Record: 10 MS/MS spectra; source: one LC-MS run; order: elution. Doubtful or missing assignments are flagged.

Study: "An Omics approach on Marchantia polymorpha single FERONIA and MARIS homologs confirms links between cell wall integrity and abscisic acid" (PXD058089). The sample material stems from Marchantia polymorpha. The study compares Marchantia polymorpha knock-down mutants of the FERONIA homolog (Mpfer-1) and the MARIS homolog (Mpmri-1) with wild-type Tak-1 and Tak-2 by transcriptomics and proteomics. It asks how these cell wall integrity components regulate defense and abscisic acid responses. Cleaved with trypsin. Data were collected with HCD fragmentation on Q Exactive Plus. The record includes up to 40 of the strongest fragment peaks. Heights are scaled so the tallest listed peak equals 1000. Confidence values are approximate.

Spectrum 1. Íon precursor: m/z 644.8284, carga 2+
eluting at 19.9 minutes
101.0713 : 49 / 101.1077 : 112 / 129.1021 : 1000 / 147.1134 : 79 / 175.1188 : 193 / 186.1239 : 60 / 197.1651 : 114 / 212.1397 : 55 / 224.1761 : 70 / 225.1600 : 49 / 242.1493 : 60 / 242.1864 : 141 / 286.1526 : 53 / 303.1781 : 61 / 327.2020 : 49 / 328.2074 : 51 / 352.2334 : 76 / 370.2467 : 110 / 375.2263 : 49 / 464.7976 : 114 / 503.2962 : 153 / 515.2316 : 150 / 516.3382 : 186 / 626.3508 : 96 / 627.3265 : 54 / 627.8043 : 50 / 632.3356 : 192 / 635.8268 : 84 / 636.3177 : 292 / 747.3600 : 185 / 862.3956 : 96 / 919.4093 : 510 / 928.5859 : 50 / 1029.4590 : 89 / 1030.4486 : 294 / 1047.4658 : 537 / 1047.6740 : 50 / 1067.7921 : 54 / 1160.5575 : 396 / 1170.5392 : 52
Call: KLQGDDESIQR
Probability: 99%
Fragment annotation:
y9	1047.4658
y8	919.4093
y10	1160.5575
y9-NH3	1030.4486
precursor-NH3++	636.3177
y1	175.1188
y5	632.3356
y6	747.3600
y4	503.2962
y9-H2O++	515.2316
b2	242.1864
a1	101.1077
b3	370.2467
y7	862.3956
y9-H2O	1029.4590
precursor-H2O++	635.8268
b3-H2O	352.2334
b2-H2O	224.1761
y2	303.1781
int. LQ	242.1493
y2-NH3	286.1526
immonium Q	101.0713
b2-NH3	225.1600

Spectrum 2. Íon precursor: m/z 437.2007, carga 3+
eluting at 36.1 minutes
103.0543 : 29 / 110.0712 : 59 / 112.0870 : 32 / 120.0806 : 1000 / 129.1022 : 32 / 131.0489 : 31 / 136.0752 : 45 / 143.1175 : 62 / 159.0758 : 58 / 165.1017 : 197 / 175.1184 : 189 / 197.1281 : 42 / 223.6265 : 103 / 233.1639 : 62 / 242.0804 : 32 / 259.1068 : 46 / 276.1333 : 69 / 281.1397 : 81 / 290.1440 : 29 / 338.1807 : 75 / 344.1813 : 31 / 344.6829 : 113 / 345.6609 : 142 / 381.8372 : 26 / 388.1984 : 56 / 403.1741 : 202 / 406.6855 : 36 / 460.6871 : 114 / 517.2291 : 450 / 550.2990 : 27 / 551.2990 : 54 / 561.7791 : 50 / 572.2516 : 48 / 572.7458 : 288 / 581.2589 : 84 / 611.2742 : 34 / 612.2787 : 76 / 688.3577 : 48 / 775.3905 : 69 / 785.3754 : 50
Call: FQLDDEDRDR with an M+1 precursor
Probability: 99%
Fragment annotation:
immonium F	120.0806
y8++	517.2291
y9-NH3++	572.7458
y6++	403.1741
y1	175.1184
y5++	345.6609
y7++	460.6871
y3++	223.6265
y9++	581.2589
y4++	281.1397
b2	276.1333
y9-H2O++	572.2516
b2-NH3	259.1068
immonium R-NH3	112.0870
y2	290.1440

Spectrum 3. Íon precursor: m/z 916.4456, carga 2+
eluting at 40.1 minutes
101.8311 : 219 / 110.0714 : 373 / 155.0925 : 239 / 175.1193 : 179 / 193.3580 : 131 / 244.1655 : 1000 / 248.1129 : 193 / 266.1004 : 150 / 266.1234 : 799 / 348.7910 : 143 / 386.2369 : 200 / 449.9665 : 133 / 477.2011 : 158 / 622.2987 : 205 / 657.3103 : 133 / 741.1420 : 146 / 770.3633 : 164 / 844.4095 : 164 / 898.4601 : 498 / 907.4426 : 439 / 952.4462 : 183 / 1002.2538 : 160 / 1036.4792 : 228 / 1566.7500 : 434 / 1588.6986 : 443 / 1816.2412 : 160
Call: HQTAGTSLSSPTYN(+0.98)AAPK
Probability: 60%
Fragment annotation:
y2	244.1655
b2	266.1234
b16	1588.6986
precursor-H2O++	907.4426
y16	1566.7500
immonium H	110.0714
y10	1036.4792
y4	386.2369
b2-H2O	248.1129
b10-H2O	952.4462
y8-H2O	844.4095
b13-H2O++	657.3103

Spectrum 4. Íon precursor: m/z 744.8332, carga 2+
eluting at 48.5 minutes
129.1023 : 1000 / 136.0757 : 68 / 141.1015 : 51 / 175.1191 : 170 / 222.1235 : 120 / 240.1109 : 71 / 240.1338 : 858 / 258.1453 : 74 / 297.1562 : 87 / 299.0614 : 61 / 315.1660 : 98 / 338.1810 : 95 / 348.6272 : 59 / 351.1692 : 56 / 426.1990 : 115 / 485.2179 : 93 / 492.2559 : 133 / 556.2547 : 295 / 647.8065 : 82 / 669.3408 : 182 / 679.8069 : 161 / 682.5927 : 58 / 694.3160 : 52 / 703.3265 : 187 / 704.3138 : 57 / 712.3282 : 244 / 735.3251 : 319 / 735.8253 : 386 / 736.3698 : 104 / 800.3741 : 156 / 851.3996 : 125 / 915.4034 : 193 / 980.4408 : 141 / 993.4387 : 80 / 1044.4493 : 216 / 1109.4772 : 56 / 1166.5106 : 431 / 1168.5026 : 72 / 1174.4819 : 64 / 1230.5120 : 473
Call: EKGEEDMIAM(+15.99)YR with an M+1 precursor
Probability: 99%
Fragment annotation:
b2-H2O	240.1338
y10	1230.5120
y10-CH4SO	1166.5106
precursor-H2O++ isotope	735.8253
precursor-H2O++	735.3251
y4	556.2547
precursor-CH4SO++	712.3282
y8	1044.4493
y7	915.4034
y5	669.3408
y1	175.1191
y11++	679.8069
y6	800.3741
y4-CH4SO	492.2559
b4-H2O	426.1990
b3	315.1660
y2	338.1810
y3	485.2179
b3-H2O	297.1562
y11-CH4SO++	647.8065
b2	258.1453
immonium Y	136.0757

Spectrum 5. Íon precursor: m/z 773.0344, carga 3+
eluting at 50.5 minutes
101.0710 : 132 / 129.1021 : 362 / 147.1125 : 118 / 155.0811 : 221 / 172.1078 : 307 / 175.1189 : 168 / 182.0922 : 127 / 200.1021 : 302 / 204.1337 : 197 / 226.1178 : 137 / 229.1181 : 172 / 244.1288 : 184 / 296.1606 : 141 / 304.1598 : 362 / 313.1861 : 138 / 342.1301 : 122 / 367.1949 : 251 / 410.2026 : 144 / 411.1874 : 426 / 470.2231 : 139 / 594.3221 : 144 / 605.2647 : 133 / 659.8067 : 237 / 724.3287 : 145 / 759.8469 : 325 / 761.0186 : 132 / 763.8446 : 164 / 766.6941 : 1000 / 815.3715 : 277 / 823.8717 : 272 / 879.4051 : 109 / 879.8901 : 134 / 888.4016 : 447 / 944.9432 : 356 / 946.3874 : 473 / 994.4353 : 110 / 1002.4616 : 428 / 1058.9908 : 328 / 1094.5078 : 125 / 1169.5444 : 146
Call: QALDLEQAEGGSHRDDVQYGK with an M+1 precursor
Probability: 99%
Fragment annotation:
precursor-H2O+++	766.6941
y16++	888.4016
y18++	1002.4616
b4-NH3	411.1874
y1-H2O	129.1021
y17++	944.9432
y19++	1058.9908
y14++	759.8469
a2	172.1078
b2	200.1021
y15-NH3++	815.3715
y15++	823.8717
y3	367.1949
y12++	659.8067
y2	204.1337
int. LD	229.1181
y13++	724.3287
b4-H2O	410.2026
y5	594.3221
b3-NH3	296.1606
b3	313.1861
y16-NH3++	879.8901
a1	101.0710
b2-H2O	182.0922
y20++	1094.5078
y1	147.1125
y16-H2O++	879.4051

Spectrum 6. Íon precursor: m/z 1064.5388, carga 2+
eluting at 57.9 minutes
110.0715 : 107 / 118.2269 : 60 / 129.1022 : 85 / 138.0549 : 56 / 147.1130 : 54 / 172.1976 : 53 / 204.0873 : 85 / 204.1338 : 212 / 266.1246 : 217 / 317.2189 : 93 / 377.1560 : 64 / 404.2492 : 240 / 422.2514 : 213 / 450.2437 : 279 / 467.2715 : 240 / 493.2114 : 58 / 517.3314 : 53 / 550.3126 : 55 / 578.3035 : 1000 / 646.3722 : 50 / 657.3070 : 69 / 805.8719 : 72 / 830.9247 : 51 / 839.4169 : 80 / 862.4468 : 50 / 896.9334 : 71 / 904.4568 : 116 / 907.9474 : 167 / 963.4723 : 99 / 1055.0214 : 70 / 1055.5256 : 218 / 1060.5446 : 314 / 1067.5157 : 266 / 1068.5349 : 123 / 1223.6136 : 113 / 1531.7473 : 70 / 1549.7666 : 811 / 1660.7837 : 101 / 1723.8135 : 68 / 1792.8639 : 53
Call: LAQHQPTQYPTSEELSIGK with an M+1 precursor
Probability: 99%
Fragment annotation:
b5	578.3035
y14	1549.7666
y10	1060.5446
b4	450.2437
b9	1067.5157
y4	404.2492
precursor-NH3++	1055.5256
int. QH	266.1246
a4	422.2514
y2	204.1338
y16++	907.9474
b8	904.4568
y11	1223.6136
immonium H	110.0715
y15-NH3	1660.7837
y17-NH3++	963.4723
y3	317.2189
y1-H2O	129.1022
y15++	839.4169
b14++	805.8719
b16-H2O++	896.9334
y14-H2O	1531.7473
precursor-H2O++	1055.0214
int. PTSEEL	657.3070
b15	1723.8135
y1	147.1130
y5	517.3314
b16-H2O	1792.8639
y6	646.3722
y8	862.4468

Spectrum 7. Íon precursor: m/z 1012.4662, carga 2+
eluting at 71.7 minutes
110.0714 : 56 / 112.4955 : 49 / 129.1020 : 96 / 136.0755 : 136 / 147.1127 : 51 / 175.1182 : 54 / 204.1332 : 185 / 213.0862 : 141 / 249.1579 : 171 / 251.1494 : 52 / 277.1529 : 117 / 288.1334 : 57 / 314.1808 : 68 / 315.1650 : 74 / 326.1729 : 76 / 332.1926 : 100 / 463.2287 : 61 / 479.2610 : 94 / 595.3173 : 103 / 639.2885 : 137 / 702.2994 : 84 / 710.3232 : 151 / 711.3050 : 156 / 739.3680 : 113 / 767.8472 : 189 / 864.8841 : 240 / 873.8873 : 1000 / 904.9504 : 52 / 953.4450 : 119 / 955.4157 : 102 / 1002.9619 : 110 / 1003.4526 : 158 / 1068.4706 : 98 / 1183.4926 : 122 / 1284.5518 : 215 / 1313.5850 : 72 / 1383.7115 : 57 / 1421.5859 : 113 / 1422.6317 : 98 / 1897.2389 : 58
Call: LYPDLHTDDSGVAC(+57.02)FQGK with an M+1 precursor
Probability: 99%
Fragment annotation:
y16++	873.8873
y16-H2O++	864.8841
y12	1284.5518
y14++	767.8472
y2	204.1332
a2	249.1579
precursor-NH3++	1003.4526
y13++	711.3050
y6	710.3232
int. PD	213.0862
y5	639.2885
immonium Y	136.0755
y11	1183.4926
y9	953.4450
b2	277.1529
y13	1421.5859
b6	739.3680
precursor-H2O++	1002.9619
y17++	955.4157
y3	332.1926
y10	1068.4706
y1-H2O	129.1020
y4	479.2610
y13-H2O++	702.2994
y3-NH3	315.1650
b12	1313.5850
y3-H2O	314.1808
int. PDLH	463.2287
immonium H	110.0714
int. LH	251.1494
y1	147.1127

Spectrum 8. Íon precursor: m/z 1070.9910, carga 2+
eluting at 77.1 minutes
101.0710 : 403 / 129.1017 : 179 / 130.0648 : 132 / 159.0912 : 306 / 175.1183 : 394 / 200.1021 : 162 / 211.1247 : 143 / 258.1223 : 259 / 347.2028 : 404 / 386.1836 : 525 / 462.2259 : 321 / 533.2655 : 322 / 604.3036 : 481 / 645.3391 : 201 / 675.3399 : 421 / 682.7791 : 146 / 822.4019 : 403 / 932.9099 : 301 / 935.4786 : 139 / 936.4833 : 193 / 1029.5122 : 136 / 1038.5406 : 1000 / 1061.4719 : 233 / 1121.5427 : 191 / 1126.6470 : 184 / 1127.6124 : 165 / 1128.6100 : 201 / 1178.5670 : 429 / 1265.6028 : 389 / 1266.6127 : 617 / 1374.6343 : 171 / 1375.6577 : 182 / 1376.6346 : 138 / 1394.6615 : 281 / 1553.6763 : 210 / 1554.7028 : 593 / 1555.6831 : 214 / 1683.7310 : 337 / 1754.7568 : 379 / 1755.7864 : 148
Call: WAQAEC(+57.02)QSGGELFAAADATR with an M+2 precursor
Probability: 85%
Runners-up: WAQAEC(+57.02)Q(+0.98)SGGELFAAADATR with an M+1 precursor (confidence 5%)
Deamidation and a 13C precursor both add about 1 Da.
Fragment annotation for the leading candidate:
y13 isotope	1266.6127
b3	386.1836
y6	604.3036
y12	1178.5670
y7	675.3399
y3	347.2028
immonium Q	101.0710
y8	822.4019
y1	175.1183
y13	1265.6028
y5	533.2655
y4	462.2259
immonium W	159.0912
y18-NH3++	932.9099
b2	258.1223
precursor-NH3++	1061.4719
y15	1553.6763
y9 isotope	936.4833
y11	1121.5427
y14-H2O	1375.6577
int. AQ	200.1021
y9	935.4786
y14-NH3	1376.6346

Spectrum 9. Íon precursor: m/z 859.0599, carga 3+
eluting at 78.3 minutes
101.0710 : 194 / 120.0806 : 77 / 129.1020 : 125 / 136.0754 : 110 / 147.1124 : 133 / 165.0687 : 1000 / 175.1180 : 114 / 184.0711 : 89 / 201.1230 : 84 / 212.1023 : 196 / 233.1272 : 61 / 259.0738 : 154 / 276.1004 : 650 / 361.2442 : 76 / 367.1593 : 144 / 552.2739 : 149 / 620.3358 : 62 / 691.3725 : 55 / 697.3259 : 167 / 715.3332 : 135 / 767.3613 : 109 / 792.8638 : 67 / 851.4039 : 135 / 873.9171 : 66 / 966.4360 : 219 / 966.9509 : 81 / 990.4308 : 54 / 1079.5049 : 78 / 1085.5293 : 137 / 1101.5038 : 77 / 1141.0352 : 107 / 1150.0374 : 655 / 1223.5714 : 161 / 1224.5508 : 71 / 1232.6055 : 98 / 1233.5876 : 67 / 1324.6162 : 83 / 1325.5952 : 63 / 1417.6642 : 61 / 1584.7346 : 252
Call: M(+15.99)QPGPDGKYPYTGSIDC(+57.02)AMQTLK with an M+1 precursor
Probability: 99%
Fragment annotation:
y21++	1150.0374
b2	276.1004
y14	1584.7346
y8	966.4360
b2-CH4SO	212.1023
immonium Q	101.0710
y11	1223.5714
b2-NH3	259.0738
int. PGPDGK	552.2739
int. PGPD	367.1593
y7	851.4039
y1	147.1124
y1-H2O	129.1020
immonium Y	136.0754
y21-H2O++	1141.0352
int. SI	201.1230
y12	1324.6162
y17++	966.9509
y9	1079.5049
y20++	1101.5038
y3	361.2442
y14++	792.8638
y5	620.3358
y6	691.3725
b9	990.4308

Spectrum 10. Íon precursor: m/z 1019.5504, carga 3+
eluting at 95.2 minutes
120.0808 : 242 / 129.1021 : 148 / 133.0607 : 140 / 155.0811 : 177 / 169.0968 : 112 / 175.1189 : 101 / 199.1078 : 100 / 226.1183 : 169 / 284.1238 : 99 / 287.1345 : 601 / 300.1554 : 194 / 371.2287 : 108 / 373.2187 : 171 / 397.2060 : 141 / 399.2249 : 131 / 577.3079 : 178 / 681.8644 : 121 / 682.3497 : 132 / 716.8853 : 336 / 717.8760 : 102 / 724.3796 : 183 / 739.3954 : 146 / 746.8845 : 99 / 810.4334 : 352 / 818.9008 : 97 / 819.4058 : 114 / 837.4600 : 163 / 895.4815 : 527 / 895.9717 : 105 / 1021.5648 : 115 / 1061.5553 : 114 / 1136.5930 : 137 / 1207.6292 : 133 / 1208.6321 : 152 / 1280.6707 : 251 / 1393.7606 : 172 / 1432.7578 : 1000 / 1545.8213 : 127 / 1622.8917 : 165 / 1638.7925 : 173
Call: APPKDTSIPTISATELPQADAILFGFPTR with an M+2 precursor
Probability: 90%
Fragment annotation:
y13	1432.7578
b8	810.4334
y13++	716.8853
immonium F	120.0808
int. DAI	300.1554
y6	724.3796
y5	577.3079
y3	373.2187
int. PQ	226.1183
b16	1622.8917
y7	837.4600
b12	1208.6321
b8-NH3++	397.2060
y10	1136.5930
y11	1207.6292
b14-NH3++	682.3497
int. TSIP	399.2249
y14	1545.8213
b14-H2O++	681.8644
y9	1021.5648
b2	169.0968
y1	175.1189
int. PT	199.1078
b15-NH3++	746.8845